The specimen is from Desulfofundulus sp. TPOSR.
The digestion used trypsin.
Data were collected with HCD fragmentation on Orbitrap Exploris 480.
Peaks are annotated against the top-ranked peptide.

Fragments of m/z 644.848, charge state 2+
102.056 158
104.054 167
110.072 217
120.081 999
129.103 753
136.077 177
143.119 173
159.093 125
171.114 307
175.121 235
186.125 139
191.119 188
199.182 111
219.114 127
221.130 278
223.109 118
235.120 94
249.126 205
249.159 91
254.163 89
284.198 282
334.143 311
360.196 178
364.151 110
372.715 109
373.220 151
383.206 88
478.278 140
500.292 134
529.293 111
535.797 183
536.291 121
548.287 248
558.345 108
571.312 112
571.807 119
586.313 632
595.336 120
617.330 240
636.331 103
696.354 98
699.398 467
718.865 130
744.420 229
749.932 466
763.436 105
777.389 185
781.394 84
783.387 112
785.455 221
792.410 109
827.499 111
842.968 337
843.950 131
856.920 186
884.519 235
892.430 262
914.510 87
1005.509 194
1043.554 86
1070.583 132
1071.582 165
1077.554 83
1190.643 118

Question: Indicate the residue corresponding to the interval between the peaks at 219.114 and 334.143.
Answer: The residue mass of aspartate (D) is 115.027, which matches the gap of 115.029.

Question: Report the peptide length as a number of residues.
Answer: A total of 12 residues.

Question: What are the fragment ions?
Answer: 120.081 = imm F; 159.093 = imm W; 175.121 = y(1); 191.119 = a(2); 219.114 = b(2); 334.143 = b(3); 478.278 = y(9) 2+; 529.293 = y(4); 535.797 = y(10) 2+; 571.312 = y(11) 2+; 586.313 = y(5); 636.331 = precursor-NH3 2+; 699.398 = y(6); 827.499 = y(7); 884.519 = y(8); 1043.554 = b(10); 1070.583 = y(10); 1071.582 = y(10) M+1

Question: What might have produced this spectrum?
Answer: FADAGKIGPWAR [99%]